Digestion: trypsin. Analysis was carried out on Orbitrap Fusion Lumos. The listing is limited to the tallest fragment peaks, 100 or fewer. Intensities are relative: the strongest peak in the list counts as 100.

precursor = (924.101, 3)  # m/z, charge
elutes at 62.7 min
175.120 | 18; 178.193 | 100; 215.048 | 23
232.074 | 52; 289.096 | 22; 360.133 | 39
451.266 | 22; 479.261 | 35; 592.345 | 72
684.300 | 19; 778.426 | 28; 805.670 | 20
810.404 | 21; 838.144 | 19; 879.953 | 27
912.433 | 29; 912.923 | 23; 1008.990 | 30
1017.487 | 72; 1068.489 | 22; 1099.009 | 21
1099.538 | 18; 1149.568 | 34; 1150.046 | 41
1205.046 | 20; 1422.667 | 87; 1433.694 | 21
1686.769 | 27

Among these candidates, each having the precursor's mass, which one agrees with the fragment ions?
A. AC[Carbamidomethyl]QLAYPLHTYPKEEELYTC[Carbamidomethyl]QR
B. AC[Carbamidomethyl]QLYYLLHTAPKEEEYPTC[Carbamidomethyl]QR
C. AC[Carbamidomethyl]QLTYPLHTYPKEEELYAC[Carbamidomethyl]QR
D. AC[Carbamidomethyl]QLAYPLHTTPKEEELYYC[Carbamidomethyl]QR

AC[Carbamidomethyl]QLTYPLHTYPKEEELYAC[Carbamidomethyl]QR, option C. Matched b and y ions: 4 for A, 5 for B, 11 for C and 4 for D.

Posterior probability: 99%
Peaks accounted for: 1422.667 (y11) | 1017.487 (y16 2+) | 232.074 (b2) | 360.133 (b3) | 1149.568 (y18 2+) | 1008.990 (y16-NH3 2+) | 912.433 (y14 2+) | 1686.769 (y13) | 1068.489 (y8) | 289.096 (C[Carbamidomethyl]Q internal) | 810.404 (y6) | 1099.009 (y17 2+) | 175.120 (y1)